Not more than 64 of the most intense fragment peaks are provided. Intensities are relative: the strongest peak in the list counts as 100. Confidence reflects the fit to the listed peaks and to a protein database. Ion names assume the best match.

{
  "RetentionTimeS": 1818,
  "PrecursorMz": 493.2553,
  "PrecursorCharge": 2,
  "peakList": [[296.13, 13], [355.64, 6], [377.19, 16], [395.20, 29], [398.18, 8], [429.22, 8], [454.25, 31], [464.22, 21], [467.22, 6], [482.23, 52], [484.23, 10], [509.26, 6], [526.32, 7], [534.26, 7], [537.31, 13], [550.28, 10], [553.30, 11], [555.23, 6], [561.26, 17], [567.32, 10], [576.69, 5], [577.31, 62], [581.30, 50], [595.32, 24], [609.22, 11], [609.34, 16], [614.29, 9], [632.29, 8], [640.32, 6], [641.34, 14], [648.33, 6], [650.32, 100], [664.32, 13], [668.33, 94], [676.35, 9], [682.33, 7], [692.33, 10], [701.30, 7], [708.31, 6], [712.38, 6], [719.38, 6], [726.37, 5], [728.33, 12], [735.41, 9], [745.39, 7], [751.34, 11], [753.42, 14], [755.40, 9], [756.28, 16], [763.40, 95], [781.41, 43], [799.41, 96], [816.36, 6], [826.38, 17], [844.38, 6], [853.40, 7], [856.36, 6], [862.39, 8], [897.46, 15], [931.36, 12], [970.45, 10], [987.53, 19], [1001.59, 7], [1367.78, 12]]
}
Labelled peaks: b7-H2O 650.32 | y7 799.41 | b8-H2O 763.40 | b7 668.33 | b5 482.23 | b6 581.30 | b8 781.41 | internal VSAH 395.20 | b5-H2O 464.22 | y5 641.34 | a8 753.42 | internal SAH 296.13 | a6 553.30 | y6 712.38
Assignment: SVSAHVSIW
Match probability: 0.99
Chemical formula: C45H68N12O13 | Precursor error: -6.9 ppm | Share of listed intensity explained: 53% | Bond coverage: 7 of 8 | From protein: Solute carrier family 35 member E1 (SLC35E1, Q96K37) | Species: Homo sapiens | Observed mass: 984.496 Da

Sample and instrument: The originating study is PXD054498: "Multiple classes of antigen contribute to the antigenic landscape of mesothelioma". Organism: Homo sapiens. Recorded for this sample: material: pleural effusion cells; clinical group: epithelioid malignant pleural mesothelioma; extract: HLA class I peptides (W6/32 immunoprecipitation). Was there a digestion step? No, the peptides were measured without protease treatment. Acquisition instrument: Bruker Daltonics timsTOF series.